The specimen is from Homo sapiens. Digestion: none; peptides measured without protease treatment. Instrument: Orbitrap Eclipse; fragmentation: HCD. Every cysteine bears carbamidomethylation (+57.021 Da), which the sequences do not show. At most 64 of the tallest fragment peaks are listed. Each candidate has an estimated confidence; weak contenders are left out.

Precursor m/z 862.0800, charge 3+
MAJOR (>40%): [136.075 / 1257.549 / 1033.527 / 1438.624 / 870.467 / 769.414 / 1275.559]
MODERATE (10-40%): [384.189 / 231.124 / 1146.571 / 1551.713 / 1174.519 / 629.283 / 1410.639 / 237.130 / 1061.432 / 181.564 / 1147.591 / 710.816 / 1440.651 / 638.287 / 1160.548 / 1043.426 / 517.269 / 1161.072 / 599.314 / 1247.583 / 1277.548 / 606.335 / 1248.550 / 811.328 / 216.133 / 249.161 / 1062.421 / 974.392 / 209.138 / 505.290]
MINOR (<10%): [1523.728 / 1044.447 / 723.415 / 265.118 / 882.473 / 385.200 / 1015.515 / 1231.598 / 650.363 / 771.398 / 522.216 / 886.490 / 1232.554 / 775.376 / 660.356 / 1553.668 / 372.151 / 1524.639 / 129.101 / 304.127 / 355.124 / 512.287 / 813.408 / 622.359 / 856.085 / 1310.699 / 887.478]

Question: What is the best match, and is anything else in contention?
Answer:
1) [Gln->pyro-Glu]-QENQDGRYSLTYIYTGLSKHVE: 0.99

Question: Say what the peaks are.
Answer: y3 = 384.189, y4 = 512.287, y5 = 599.314, y7 = 769.414, y8 = 870.467, y9 = 1033.527, y9^2 = 517.269, b3 = 355.124, b7 = 811.328, b8 = 974.392, b9 = 1061.432, b10 = 1174.519, b11 = 1275.559, b11^2 = 638.287, b12 = 1438.624, b13 = 1551.713, y9-18 = 1015.515, b9-18 = 1043.426, b9-18^2 = 522.216, b11-18 = 1257.549, b11-18^2 = 629.283, b12-18^2 = 710.816, b20-18^2 = 1160.548, parent-18^3 = 856.085, internal SK = 216.133, internal TY = 265.118, internal ENQ = 372.151, Imm-Y = 136.075

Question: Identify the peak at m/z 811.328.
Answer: At m/z 811.328 the ion is b7, which denotes the first 7 residues (QENQDGR), charge 1+.